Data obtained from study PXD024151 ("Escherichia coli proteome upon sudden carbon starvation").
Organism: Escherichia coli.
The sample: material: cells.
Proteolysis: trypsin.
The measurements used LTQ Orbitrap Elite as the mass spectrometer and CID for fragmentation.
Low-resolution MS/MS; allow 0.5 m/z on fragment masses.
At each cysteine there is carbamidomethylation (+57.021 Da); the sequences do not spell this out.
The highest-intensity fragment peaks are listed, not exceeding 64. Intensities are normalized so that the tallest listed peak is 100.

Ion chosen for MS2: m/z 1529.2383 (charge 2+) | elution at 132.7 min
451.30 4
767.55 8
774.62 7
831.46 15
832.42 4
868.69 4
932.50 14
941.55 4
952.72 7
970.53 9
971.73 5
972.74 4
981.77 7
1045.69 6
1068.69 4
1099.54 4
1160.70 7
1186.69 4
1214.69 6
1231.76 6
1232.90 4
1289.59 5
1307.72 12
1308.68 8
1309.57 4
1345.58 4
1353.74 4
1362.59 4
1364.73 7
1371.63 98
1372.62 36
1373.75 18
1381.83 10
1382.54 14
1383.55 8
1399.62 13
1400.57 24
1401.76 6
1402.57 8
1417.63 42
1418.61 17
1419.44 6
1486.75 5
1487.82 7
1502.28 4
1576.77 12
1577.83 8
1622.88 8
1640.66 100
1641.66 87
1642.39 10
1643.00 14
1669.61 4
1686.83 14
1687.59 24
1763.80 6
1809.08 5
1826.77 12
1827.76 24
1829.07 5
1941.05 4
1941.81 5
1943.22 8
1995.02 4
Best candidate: GGQLTTTTEVENWPGDPNDLTGPLLM[Oxidation]ER (fairly confident, 90%)
Bonds covered: 9 of 27
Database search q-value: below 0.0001
Source protein: Thioredoxin reductase (trxB, P0A9P5)
Residues: 41-68
Observed mass: 3056.462 Da
Order not shown by the fragments: G1-N12, P14-G15, P17-N18, G22-L25, M26-R28
Annotated peaks: 451.30 is y(3) | 831.46 is y(7) | 832.42 is y(7) isotope | 932.50 is y(8) | 970.53 is b(10)-H2O | 1045.69 is y(9) | 1099.54 is b(11)-H2O | 1160.70 is y(10) | 1353.74 is y(12)-H2O | 1371.63 is y(12) | 1372.62 is y(12) isotope | 1399.62 is b(13)-H2O | 1400.57 is b(13)-NH3 | 1401.76 is b(13)-NH3 isotope | 1417.63 is b(13) | 1418.61 is b(13) isotope | 1486.75 is y(13) | 1640.66 is y(15) | 1641.66 is y(15) isotope | 1669.61 is b(16)-NH3 | 1686.83 is b(16) | 1826.77 is y(16)